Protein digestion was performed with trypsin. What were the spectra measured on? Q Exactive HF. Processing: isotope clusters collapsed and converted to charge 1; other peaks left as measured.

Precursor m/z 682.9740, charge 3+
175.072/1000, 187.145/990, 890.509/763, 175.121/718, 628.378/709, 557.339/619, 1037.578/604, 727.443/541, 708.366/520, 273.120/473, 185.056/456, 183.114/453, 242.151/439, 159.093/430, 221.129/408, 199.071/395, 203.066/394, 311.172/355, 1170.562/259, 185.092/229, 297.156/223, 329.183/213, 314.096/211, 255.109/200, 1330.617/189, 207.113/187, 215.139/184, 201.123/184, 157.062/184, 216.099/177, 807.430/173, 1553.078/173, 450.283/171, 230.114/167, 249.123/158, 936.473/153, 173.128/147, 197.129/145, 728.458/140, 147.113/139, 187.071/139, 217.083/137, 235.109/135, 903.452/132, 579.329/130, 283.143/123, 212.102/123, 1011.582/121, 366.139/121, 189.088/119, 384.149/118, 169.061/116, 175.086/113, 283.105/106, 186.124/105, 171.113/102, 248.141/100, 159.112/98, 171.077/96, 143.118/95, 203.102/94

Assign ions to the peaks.
147.113 [y1], 175.072 [a2], 185.056 [b2-H2O], 203.066 [b2], 255.109 [int. GNT-H2O], 273.120 [int. GNT], 311.172 [int. NTL-H2O], 314.096 [b3-H2O], 329.183 [int. NTL], 450.283 [y3], 579.329 [y4], 708.366 [y5], 807.430 [y6], 936.473 [y7], 1170.562 [y9], 1330.617 [y10]

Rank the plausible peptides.
DSEGNTLC(cam)SFEVEEFRK - 99%

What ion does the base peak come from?
The peak at m/z 175.072 belongs to a2, i.e. the first 2 residues (DS), charge 1+, minus CO.

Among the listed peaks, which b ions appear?
b2.

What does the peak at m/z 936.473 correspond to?
The signal at m/z 936.473 corresponds to y7, namely the last 7 residues (EVEEFRK), charge 1+.